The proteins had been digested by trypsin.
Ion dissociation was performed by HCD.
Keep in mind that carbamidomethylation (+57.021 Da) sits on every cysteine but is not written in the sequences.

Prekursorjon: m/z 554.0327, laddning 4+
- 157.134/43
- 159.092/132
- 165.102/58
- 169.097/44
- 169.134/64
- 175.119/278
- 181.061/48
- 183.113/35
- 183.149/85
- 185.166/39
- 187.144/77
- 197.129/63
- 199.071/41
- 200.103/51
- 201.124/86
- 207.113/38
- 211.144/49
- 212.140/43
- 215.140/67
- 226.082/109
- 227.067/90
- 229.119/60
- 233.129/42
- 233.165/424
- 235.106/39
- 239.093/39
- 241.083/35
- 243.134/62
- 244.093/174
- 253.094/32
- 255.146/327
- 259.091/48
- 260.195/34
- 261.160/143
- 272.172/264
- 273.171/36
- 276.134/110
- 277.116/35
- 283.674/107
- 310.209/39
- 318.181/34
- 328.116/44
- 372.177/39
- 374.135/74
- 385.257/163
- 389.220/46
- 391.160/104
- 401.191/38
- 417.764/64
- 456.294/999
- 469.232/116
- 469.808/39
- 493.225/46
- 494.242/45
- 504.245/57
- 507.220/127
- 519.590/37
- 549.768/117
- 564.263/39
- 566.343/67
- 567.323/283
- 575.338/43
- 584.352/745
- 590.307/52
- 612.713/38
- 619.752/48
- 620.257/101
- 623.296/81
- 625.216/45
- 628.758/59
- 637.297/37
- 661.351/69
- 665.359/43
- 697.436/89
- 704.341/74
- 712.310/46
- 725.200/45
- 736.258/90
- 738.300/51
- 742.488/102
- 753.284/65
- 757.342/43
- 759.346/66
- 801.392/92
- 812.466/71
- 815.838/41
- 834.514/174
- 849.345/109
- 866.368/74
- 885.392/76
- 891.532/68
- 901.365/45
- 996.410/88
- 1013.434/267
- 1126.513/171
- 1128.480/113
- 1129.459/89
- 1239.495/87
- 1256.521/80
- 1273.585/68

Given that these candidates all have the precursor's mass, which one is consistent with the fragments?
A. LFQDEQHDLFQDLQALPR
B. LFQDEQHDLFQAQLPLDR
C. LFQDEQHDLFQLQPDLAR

It is A, LFQDEQHDLFQDLQALPR.

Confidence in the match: very high, 99%
Fragment ions:
* 175.119 = y1
* 183.149 = internal LP-28
* 200.103 = internal QA
* 201.124 = internal DL-28
* 211.144 = internal LP
* 229.119 = internal DL
* 233.165 = a2
* 244.093 = internal QD
* 253.094 = internal HD
* 255.146 = y2-17
* 261.160 = b2
* 272.172 = y2
* 276.134 = internal FQ
* 385.257 = y3
* 389.220 = b3
* 391.160 = internal FQD
* 456.294 = y4
* 504.245 = b4
* 507.220 = b8^2
* 567.323 = y5-17
* 584.352 = y5
* 637.297 = b10^2
* 697.436 = y6
* 812.466 = y7
* 996.410 = b8-17
* 1013.434 = b8
* 1126.513 = b9
* 1273.585 = b10